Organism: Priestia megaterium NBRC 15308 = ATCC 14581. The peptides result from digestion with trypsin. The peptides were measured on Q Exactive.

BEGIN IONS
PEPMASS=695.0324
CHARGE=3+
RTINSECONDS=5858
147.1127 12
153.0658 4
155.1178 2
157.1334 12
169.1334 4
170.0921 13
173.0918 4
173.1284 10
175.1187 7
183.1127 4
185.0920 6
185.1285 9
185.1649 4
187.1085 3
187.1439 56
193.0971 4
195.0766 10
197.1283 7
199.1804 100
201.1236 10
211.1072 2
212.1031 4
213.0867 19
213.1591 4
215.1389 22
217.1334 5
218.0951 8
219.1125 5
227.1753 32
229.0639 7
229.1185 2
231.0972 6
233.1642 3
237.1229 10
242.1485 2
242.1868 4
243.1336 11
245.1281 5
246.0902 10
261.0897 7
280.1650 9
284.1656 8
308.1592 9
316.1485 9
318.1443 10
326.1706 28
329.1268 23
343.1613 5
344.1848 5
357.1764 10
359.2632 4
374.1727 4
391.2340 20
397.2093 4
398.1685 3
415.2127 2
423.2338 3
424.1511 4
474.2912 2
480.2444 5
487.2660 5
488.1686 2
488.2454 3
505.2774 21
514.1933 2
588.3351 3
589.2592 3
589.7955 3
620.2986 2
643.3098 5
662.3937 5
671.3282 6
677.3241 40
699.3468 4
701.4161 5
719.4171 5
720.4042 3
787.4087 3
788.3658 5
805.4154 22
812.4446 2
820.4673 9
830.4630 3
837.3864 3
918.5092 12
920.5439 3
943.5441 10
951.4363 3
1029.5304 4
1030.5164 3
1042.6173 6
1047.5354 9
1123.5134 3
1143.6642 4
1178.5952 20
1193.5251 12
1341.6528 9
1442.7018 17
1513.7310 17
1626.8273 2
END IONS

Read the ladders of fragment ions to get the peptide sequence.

Charge 3+ and m/z 695.0324 put the neutral mass of the precursor at 2082.075 Da.

The y series goes from the C-terminus, and its starting value is water plus a proton (19.018):
y1 147.1127: +128.0949 = K
y3 391.2340: +244.1213 = a gap consistent with F + P, or L/I + M
y4 505.2774: +114.0434 = N
y5 620.2986: +115.0212 = D
y6 677.3241: +57.0255 = G
y7 805.4154: +128.0913 = K
y8 918.5092: +113.0938 = L/I
y9 1047.5354: +129.0262 = E
y10 1178.5952: +131.0598 = M
y11 1341.6528: +163.0576 = Y
y12 1442.7018: +101.0490 = T
y13 1513.7310: +71.0292 = A
y14 1626.8273: +113.0963 = L/I
What remains between the final y ion and the whole peptide (MH+)? 456.26 = an unread stretch

Partial sequence: [456.26 Da]LATYMELKGDN[244.1213 Da]K. Each L may be isoleucine.

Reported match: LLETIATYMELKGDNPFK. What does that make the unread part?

456.26: LLET, 456.258 by calculation
244.1213: PF, 244.121 by calculation
Total: 2082.071 Da calculated, 2082.075 Da from the precursor.

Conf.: near certain, 99%
Peak labels: 147.1127 -> y1 | 199.1804 -> a2 | 227.1753 -> b2 | 374.1727 -> MEL internal | 391.2340 -> y3 | 424.1511 -> YME internal | 487.2660 -> y4-H2O | 488.2454 -> y4-NH3 | 505.2774 -> y4 | 589.7955 -> y10^2+ | 620.2986 -> y5 | 671.3282 -> y11^2+ | 677.3241 -> y6 | 787.4087 -> y7-H2O | 805.4154 -> y7 | 918.5092 -> y8 | 1029.5304 -> y9-H2O | 1030.5164 -> y9-NH3 | 1047.5354 -> y9 | 1178.5952 -> y10 | 1341.6528 -> y11 | 1442.7018 -> y12 | 1513.7310 -> y13 | 1626.8273 -> y14